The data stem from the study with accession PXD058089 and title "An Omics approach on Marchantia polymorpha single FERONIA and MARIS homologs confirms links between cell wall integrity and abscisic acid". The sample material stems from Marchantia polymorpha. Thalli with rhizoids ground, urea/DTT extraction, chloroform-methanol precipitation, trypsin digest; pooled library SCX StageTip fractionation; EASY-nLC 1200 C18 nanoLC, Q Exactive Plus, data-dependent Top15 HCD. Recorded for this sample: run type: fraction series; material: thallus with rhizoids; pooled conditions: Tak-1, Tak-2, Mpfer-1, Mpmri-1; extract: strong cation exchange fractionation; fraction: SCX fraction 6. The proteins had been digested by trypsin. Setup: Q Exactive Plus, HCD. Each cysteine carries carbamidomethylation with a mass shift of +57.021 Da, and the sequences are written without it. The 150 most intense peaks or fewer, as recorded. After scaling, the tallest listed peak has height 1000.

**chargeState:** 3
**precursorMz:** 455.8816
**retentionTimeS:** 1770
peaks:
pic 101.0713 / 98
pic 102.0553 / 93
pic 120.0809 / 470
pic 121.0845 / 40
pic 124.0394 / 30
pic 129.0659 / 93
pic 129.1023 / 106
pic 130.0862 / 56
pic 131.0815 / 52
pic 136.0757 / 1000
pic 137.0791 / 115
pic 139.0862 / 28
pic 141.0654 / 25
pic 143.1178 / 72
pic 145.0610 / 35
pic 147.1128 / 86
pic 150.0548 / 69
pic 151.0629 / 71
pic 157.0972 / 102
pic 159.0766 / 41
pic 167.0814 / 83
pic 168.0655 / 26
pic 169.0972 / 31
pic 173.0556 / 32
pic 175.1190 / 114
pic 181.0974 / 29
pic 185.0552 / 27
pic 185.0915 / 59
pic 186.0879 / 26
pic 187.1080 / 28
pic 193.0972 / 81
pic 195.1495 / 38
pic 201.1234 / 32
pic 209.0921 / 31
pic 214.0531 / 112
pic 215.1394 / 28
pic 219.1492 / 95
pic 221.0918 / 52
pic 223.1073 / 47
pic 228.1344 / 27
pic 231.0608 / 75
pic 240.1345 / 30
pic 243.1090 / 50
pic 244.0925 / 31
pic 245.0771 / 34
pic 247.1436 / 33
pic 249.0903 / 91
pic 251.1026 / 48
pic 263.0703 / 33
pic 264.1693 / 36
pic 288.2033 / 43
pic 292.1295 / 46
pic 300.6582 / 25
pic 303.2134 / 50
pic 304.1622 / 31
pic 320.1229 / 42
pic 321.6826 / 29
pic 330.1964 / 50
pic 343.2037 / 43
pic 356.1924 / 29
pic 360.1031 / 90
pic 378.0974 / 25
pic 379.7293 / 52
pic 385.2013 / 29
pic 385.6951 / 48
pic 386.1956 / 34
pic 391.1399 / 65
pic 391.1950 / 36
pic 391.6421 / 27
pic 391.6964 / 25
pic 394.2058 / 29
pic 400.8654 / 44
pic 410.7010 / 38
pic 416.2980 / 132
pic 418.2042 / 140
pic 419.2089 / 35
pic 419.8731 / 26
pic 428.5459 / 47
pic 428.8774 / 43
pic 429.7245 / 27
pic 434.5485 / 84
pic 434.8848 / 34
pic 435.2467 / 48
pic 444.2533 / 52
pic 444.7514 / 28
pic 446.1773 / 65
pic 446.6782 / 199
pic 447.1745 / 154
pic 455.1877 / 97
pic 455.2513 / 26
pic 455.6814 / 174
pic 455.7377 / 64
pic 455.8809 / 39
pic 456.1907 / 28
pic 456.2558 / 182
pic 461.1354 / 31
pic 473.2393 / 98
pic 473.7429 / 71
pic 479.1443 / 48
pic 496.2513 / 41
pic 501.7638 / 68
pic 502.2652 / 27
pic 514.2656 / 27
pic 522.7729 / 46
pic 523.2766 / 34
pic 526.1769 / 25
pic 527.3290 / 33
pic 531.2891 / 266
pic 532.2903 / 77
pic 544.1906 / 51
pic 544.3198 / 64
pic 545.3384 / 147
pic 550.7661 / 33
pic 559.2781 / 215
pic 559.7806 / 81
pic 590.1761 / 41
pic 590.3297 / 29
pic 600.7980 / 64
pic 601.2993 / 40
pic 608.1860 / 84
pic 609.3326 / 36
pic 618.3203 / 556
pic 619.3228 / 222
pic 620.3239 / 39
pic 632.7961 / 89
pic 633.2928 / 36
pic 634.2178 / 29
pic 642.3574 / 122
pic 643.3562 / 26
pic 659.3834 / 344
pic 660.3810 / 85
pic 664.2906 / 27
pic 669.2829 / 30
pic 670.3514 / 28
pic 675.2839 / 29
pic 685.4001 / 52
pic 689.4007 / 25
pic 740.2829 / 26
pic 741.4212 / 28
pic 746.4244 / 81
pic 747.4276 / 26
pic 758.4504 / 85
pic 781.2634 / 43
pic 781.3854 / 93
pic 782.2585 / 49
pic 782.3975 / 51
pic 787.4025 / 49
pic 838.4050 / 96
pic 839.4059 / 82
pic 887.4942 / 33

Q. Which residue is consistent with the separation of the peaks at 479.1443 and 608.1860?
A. Spacing 129.0417 -> glutamate (E), residue mass 129.0426.

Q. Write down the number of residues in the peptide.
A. The peptide has 11 residues.

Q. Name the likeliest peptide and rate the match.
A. TM[Oxidation]DDEVNELRK
Match confidence: 99%

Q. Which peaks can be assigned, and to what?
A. 102.0553 -> imm. E; 129.1023 -> y1-H2O; 130.0862 -> y1-NH3; 147.1128 -> y1; 185.0915 -> b2-CH4SO; 249.0903 -> b2; 264.1693 -> y4-H2O²⁺; 303.2134 -> y2; 321.6826 -> y5-NH3²⁺; 330.1964 -> y5²⁺; 360.1031 -> int(DDE); 378.0974 -> int(M[Oxidation]DD); 379.7293 -> y6²⁺; 416.2980 -> y3; 434.5485 -> parent-CH4SO³⁺; 434.8848 -> parent-CH4SO³⁺ iso1; 435.2467 -> y7-H2O²⁺; 444.2533 -> y7²⁺; 444.7514 -> y7²⁺ iso1; 455.8809 -> parent³⁺; 461.1354 -> b4-H2O; 479.1443 -> b4; 501.7638 -> y8²⁺; 502.2652 -> y8²⁺ iso1; 527.3290 -> y4-H2O; 544.1906 -> b5-CH4SO; 545.3384 -> y4; 550.7661 -> y9-NH3²⁺; 559.2781 -> y9²⁺; 559.7806 -> y9²⁺ iso1; 590.1761 -> b5-H2O; 600.7980 -> y10-CH4SO²⁺; 601.2993 -> y10-CH4SO²⁺ iso1; 608.1860 -> b5; 632.7961 -> y10²⁺; 633.2928 -> y10²⁺ iso1; 642.3574 -> y5-NH3; 643.3562 -> y5-NH3 iso1; 659.3834 -> y5; 660.3810 -> y5 iso1; 741.4212 -> y6-NH3; 758.4504 -> y6; 887.4942 -> y7
Likely interfering peptide: AGYSLNER (2+, m/z 455.23): 129.0659 -> b2; 175.1190 -> y1; 292.1295 -> b3; 304.1622 -> y2; 418.2042 -> y3; 531.2891 -> y4; 618.3203 -> y5; 781.3854 -> y6; 838.4050 -> y7